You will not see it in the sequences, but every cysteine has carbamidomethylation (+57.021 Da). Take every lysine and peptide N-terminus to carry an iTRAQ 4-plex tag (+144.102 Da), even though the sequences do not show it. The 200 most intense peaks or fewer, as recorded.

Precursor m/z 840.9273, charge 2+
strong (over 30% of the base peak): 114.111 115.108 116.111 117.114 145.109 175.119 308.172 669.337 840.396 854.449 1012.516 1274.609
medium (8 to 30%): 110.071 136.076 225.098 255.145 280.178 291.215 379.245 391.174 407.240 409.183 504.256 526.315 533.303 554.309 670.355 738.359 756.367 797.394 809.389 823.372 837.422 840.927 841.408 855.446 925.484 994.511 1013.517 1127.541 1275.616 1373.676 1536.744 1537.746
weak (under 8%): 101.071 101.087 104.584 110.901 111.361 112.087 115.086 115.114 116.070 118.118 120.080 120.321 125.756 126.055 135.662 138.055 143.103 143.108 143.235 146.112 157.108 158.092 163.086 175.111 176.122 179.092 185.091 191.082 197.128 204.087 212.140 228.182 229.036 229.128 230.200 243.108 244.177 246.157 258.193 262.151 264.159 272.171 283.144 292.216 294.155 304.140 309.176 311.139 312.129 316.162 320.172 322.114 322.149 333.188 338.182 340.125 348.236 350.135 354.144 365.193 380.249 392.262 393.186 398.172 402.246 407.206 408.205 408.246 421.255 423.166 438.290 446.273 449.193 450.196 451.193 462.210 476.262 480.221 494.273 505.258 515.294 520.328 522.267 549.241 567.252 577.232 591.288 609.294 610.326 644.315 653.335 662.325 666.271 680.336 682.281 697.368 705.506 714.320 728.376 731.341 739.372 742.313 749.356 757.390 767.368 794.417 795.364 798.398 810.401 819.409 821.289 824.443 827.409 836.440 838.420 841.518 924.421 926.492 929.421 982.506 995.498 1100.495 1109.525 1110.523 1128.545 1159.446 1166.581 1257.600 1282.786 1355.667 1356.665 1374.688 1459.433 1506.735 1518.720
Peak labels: immonium H 110.071; immonium R-17 112.087; tag reporter 114.111; tag reporter 115.108; tag reporter 115.114; tag reporter 116.111; tag reporter 117.114; tag reporter 13C 118.118; immonium F 120.080; immonium Y 136.076; tag ion 145.109; tag ion 13C 146.112; y1-18 157.108; y1-17 158.092; y1 175.119; y1 13C 176.122; int(PS) 185.091; int(SH) 225.098; y2-17 229.128; y2 246.157; a1 280.178; int(PSH-18) 304.140; b1 308.172; b1 13C 309.176; int(SHS) 312.129; y3-17 316.162; int(HSI-18) 320.172; int(PSH) 322.149; y3 333.188; int(HSI) 338.182; int(FDS) 350.135; a2 379.245; a2 13C 380.249; int(APSH) 393.186; b2 407.240; b2 13C 408.246; int(PSHS) 409.183; y4 446.273; y5-18 515.294; int(PSHSI) 522.267; a3 526.315; y5 533.303; b3 554.309; b10-18^2 609.294; y6-17 653.335; b4 669.337; y6 670.355; a5 728.376; b5-18 738.359; b5 756.367; y7 757.390; b6-18 809.389; b6 827.409; y8-18 836.440; y8-17 837.422; y8-17 13C 838.420; precursor^2 840.927; y8 854.449; y8 13C 855.446; y9 925.484; y9 13C 926.492; y10-18 994.511; y10-17 995.498; y10 1012.516; y10 13C 1013.517; y11-18 1109.525; y11-17 1110.523; y11 1127.541; y11 13C 1128.545; y12 1274.609; y12 13C 1275.616; y13-18 1355.667; y13-18 13C 1356.665; y13 1373.676; y13 13C 1374.688; b13 1506.735
Peptide matches: {"YVFDSAPSHSISAR": "near certain, 99%"}
Modifications: only the fixed ones
Calculated monoisotopic mass: 1679.8389 Da
Precursor error: +0.7 ppm
Share of listed intensity explained: 72%
Protein match: Ciliary microtubule associated protein 1A (Cimap1a, Q920N1)
Location: 114-127
Precursor neutral mass: 1679.840 Da
Order not fixed by the main ion series: none

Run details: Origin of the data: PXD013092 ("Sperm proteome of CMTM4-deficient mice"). Taxon: Mus musculus. Sample conditions: material: sperm; itraq mix: Cmtm4 knockout and wild type. The proteins underwent trypsin digestion. Spectra were acquired on Q Exactive.